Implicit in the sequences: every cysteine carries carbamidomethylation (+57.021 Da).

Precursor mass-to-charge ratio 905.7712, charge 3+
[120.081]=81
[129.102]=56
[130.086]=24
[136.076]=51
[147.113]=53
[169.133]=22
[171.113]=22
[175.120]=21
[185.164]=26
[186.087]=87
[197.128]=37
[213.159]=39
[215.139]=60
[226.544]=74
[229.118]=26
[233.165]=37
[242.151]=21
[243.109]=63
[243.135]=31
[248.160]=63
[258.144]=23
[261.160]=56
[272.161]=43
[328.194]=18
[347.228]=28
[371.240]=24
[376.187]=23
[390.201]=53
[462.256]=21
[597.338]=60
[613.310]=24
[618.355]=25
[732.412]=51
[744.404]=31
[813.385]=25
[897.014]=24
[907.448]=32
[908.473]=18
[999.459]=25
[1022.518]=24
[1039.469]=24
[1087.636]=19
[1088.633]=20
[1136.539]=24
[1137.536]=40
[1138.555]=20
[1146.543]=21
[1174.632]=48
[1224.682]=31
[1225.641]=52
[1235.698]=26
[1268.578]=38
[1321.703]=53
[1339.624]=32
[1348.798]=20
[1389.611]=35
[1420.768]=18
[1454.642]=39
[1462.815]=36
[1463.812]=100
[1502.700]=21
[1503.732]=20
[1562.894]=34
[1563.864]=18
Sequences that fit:
1. NAGIAVLTGSDDVINEFWAEHSGANK [90%]
Monoisotopic mass: 2714.2936 Da | Backbone bonds with an ion: 10 of 25 | Organism: Fervidobacterium pennivorans | Residues whose order the peaks leave open: N1-A2, I4-V13, N15-E16, A19-E20, H21-A24
Explained peaks:
147.11,y1
261.16,y2
613.31,y6
813.39,y8
999.46,y9
1146.54,y10
1389.61,y12
1502.70,y13
186.09,b2
243.11,b3
129.10,y1-H2O
130.09,y1-NH3
1136.54,y21-NH3++
242.15,int. AGI
272.16,int. LTG
120.08,immonium F

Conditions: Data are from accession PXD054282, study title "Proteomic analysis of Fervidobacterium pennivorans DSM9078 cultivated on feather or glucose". The sample derives from Fervidobacterium pennivorans DSM 9078. Recorded for this sample: strain: DSM 9078; genome: CP003260. Digest: trypsin. Spectrometer: Orbitrap Exploris 480.